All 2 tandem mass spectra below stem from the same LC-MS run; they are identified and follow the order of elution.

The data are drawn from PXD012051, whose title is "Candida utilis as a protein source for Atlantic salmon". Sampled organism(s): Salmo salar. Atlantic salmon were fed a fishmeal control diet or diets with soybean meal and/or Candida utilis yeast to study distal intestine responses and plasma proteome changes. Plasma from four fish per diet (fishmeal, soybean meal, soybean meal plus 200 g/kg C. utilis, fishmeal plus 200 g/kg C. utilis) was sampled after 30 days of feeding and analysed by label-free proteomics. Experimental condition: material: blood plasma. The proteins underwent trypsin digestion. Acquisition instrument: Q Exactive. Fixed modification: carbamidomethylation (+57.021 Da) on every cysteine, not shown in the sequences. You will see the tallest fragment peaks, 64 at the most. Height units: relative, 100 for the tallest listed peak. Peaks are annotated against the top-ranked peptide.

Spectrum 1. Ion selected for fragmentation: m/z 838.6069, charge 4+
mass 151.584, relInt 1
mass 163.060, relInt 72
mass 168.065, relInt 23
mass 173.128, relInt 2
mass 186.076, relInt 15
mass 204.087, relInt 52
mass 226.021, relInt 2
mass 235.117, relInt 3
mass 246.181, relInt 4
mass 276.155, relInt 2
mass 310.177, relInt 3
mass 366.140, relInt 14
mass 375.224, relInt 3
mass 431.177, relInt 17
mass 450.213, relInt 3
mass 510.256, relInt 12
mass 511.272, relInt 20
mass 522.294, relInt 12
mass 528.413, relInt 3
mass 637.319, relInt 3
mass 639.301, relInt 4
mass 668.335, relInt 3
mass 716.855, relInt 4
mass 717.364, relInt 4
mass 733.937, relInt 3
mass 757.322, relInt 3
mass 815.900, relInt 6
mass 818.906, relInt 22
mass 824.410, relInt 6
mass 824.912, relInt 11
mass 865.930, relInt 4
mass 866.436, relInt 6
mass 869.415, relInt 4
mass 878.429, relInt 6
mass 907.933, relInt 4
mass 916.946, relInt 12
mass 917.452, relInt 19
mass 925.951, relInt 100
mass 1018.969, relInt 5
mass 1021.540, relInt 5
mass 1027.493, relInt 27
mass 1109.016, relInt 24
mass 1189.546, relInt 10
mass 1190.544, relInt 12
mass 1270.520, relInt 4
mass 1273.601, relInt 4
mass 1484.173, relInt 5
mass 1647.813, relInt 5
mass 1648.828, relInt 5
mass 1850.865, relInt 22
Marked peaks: y_2 +VK = 246.181, y_3 +E = 375.224, y_4 +F = 522.294, y_5 +D = 637.319, y_11²⁺ = 668.335, y_12²⁺ +P = 716.855, b_4 = 450.213, b_11 = 1273.601, HexNAc-2H2O oxonium = 168.065, HexNAc-H2O oxonium = 186.076, HexNAc oxonium = 204.087, HexHexNAc oxonium = 366.140, Y0²⁺ = 824.410, Y1²⁺ = 925.951, Y2²⁺ = 1027.493, Y4²⁺ = 1189.546, Y0 = 1647.813, Y1 = 1850.865, PH internal = 235.117, Y0²⁺ M+1 = 824.912, Y0 M+1 = 1648.828
Peptide call: NTPHKN[Glycan:HexNAc2Hex8]FTADFEVK with an M+1 precursor (strong, 90%)
Share of listed intensity explained: 53%; Cleavages seen: 7 of 13

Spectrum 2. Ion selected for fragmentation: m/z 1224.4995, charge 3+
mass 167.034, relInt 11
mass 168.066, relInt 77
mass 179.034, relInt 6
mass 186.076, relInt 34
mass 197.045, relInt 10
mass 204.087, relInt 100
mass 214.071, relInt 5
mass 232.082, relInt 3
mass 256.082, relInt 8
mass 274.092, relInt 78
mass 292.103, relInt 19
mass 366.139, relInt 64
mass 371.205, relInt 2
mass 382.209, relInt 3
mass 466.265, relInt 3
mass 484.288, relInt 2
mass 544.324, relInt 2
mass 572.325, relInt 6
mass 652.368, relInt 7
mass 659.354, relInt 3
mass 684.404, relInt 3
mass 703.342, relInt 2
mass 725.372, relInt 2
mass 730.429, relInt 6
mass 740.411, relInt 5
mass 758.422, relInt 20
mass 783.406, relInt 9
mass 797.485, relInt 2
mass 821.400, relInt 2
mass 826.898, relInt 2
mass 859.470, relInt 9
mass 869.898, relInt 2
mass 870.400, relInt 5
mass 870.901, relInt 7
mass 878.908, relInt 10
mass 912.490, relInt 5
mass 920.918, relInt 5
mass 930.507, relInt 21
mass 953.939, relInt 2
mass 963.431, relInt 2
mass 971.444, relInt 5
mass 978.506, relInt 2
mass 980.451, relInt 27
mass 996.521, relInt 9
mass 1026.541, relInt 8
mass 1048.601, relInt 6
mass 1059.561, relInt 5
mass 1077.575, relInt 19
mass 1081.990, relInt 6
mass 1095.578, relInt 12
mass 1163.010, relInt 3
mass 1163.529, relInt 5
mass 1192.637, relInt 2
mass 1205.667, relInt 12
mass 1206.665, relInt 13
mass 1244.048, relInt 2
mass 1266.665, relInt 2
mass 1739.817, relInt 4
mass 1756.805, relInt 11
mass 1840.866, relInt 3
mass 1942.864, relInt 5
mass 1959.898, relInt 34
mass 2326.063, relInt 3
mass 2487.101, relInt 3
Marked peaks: y_3 +HSK = 371.205, y_4 +L = 484.288, y_6 +SI = 684.404, y_7 +L = 797.485, y_10 +GGH = 1048.601, y_12 +SM = 1266.665, y_15²⁺ +NCT = 821.400, HexNAc-2H2O oxonium = 168.066, HexNAc-H2O oxonium = 186.076, HexNAc oxonium = 204.087, NeuAc-H2O oxonium = 274.092, NeuAc oxonium = 292.103, HexHexNAc oxonium = 366.139, Y0²⁺ = 878.908, Y1²⁺ = 980.451, Y2²⁺ = 1081.990, Y3²⁺ = 1163.010, Y4²⁺ = 1244.048, Y0 = 1756.805, Y1 = 1959.898, Y4 = 2487.101
Peptide call: DN[Glycan:HexNAc4Hex5NeuAc1]CTSMGGHLSILHSK with an M+1 precursor (strong, 90%)
Share of listed intensity explained: 64%; Cleavages seen: 7 of 15